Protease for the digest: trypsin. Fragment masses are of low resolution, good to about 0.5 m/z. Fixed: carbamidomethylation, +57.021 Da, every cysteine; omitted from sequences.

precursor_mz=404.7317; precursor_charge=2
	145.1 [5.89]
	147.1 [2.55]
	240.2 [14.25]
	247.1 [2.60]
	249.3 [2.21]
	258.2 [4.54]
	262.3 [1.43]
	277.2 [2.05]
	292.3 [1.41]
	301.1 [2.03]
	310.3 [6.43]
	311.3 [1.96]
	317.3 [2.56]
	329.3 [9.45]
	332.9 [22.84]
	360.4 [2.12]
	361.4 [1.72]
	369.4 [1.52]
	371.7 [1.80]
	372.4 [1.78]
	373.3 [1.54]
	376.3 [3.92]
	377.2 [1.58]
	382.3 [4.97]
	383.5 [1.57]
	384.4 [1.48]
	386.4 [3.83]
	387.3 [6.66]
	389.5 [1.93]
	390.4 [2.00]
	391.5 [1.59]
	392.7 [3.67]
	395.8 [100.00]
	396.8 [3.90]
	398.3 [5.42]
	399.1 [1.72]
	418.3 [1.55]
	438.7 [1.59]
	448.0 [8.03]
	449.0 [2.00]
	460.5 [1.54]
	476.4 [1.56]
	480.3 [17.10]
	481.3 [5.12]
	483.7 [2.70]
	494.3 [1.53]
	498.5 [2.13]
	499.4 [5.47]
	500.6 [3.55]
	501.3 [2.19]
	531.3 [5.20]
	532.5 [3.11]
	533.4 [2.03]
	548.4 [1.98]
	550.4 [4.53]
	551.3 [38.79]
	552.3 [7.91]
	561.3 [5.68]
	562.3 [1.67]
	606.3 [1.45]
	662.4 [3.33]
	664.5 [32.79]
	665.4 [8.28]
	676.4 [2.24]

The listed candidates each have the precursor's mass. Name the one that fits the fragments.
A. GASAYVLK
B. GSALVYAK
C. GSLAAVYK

The answer is C. b and y ions matched: 3 for A, 9 for B and 13 for C.

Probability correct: 0.99
Marked peaks: parent-H2O^2 = 395.8, y(5) = 551.3, y(6) = 664.5, y(6)^2 = 332.9, y(4) = 480.3, b(3)-H2O = 240.2, b(4) = 329.3, y(6) iso1 = 665.4, y(5) iso1 = 552.3, y(2) = 310.3, b(2) = 145.1, b(6) = 499.4, b(5)-H2O = 382.3, b(3) = 258.2, y(7)^2 = 376.3, b(7) = 662.4, y(1) = 147.1, b(5)-H2O iso1 = 383.5